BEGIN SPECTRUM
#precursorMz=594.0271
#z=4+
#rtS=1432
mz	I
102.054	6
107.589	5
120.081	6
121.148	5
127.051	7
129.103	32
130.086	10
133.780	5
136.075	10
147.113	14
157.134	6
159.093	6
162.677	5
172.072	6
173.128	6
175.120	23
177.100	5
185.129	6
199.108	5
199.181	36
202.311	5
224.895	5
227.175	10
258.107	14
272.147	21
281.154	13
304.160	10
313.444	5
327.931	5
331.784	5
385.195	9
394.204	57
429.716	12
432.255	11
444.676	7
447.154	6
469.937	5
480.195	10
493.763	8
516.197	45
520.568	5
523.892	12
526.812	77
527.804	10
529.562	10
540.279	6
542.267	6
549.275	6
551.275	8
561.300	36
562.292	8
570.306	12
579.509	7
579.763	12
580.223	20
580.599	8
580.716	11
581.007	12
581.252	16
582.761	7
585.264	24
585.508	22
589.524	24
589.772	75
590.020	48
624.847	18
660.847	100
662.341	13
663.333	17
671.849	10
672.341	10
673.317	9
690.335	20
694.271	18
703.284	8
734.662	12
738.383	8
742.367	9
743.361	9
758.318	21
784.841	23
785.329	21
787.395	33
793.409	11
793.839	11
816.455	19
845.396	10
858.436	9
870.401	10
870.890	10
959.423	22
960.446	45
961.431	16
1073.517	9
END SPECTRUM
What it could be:
- GNGEYIPFDQIDKAPEEKER with a calcium ion in place of two protons (+37.947 Da); the site is not settled	90%
Protein: Elongation factor Tu (tuf, A0A4P6HN18) | Protein positions: 40-59
Fragment matches:
102.054	Imm-E
120.081	Imm-F
136.075	Imm-Y
172.072	b2
175.120	y1
272.147	y4-18(2+)
281.154	y4(2+)
304.160	y2
385.195	y6-18(2+)
394.204	y6(2+)
429.716	y7(2+)
432.255	y3
493.763	y8(2+)
542.267	y9-18(2+)
551.275	y9(2+)
561.300	y4
579.763	y19(4+)
580.599	y14(3+)
589.524	precursor-18(4+)
589.772	precursor-17(4+)
590.020	precursor-17(4+)+i
663.333	y11-17(2+)
671.849	y11(2+)
672.341	y5-18
673.317	y5-17
690.335	y5
734.662	y18(3+)
758.318	b13(2+)
784.841	b14-18(2+)
785.329	b14-17(2+)
787.395	y6
793.839	b14(2+)
858.436	y7
870.401	y14(2+)

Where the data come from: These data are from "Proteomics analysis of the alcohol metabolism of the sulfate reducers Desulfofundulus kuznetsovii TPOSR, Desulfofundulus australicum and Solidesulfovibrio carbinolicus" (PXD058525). Conditions of this sample: material: cells; genotype: wild type; treatment: electron donor: ethanol; dose: 20 mM; medium: sulfate basal medium with cobalt and vitamin B12; time: mid-exponential phase. Proteolysis: trypsin. Precursors were fragmented using HCD; instrument: Orbitrap Exploris 480.